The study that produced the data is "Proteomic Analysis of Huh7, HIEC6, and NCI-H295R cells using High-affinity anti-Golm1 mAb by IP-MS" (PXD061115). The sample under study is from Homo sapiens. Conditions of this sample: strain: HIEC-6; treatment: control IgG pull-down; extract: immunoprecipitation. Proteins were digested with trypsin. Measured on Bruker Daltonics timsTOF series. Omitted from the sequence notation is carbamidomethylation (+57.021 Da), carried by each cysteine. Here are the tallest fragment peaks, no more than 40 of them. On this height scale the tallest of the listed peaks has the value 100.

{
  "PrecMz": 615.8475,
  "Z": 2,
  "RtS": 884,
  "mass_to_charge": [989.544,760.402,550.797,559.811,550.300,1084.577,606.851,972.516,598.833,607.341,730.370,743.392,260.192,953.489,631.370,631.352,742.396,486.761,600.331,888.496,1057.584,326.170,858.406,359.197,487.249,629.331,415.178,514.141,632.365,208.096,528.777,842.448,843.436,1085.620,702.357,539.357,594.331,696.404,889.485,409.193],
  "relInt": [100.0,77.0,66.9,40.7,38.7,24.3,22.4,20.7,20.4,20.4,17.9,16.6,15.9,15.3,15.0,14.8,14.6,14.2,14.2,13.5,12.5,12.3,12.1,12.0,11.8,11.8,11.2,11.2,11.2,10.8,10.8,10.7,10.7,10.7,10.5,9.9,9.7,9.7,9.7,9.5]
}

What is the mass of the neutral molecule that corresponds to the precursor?
1229.680 Da, calculated as (m/z − 1.00728) × 2.

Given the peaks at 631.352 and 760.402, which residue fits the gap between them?
Difference 129.050, in line with glutamate (E) (residue mass 129.043).

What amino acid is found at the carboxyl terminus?
Lysine, symbol K.

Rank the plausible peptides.
1. LQTKEEELLK, probability 0.99

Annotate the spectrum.
y2 (260.192), b3-17 (326.170), y8-17(2+) (486.761), internal QTKE (487.249), y9-18(2+) (550.300), y9-17(2+) (550.797), b5 (600.331), y5 (631.352), y6-18 (742.396), y6 (760.402), b7 (858.406), y7 (888.496), b8-18 (953.489), y8-17 (972.516), y8 (989.544), b9 (1084.577)

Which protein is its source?
Actin filament-associated protein 1 (AFAP1, Q8N556), residues 567 to 576.

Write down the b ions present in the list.
b5, b7 and b9.

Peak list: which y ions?
y2, y5, y6, y7 and y8.

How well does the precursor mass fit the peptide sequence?
Computed m/z 615.8506, giving -5.1 ppm error.